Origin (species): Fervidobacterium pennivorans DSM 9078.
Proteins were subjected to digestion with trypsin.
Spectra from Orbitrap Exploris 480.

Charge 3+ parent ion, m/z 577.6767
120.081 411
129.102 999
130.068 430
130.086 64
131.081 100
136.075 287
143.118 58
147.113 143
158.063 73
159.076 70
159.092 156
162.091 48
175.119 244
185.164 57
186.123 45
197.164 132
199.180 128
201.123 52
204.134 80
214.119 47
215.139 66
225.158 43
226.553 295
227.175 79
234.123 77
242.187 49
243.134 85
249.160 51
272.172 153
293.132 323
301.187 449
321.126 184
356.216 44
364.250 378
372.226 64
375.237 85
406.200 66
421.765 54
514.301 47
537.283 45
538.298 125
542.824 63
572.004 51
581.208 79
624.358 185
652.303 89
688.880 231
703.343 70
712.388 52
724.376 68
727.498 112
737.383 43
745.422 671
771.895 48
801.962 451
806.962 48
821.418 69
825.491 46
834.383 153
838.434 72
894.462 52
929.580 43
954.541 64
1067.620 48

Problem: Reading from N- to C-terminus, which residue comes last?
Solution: Arginine, R.

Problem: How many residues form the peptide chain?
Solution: It has 14 residues.

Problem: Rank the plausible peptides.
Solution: KLLEYLEDGLLLRR
Confidence: 0.99

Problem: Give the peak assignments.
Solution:
m/z 175.119: y1
m/z 727.498: y6
m/z 364.250: y6^2
m/z 421.765: y7^2
m/z 542.824: y9^2
m/z 624.358: y10^2
m/z 688.880: y11^2
m/z 745.422: y12^2
m/z 801.962: y13^2
m/z 242.187: b2
m/z 825.491: y7-NH3
m/z 954.541: y8-NH3
m/z 1067.620: y9-NH3
m/z 225.158: b2-NH3
m/z 572.004: prec-NH3^3
m/z 356.216: internal-LLE
m/z 406.200: internal-LEY
m/z 136.075: Imm-Y

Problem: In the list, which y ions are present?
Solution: y1, y6, y7, y9, y10, y11, y12 and y13.

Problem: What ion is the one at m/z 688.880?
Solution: The peak at m/z 688.880 comes from y11^2, that is, the last 11 residues (EYLEDGLLLRR), charge 2+.

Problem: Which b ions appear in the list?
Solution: b2.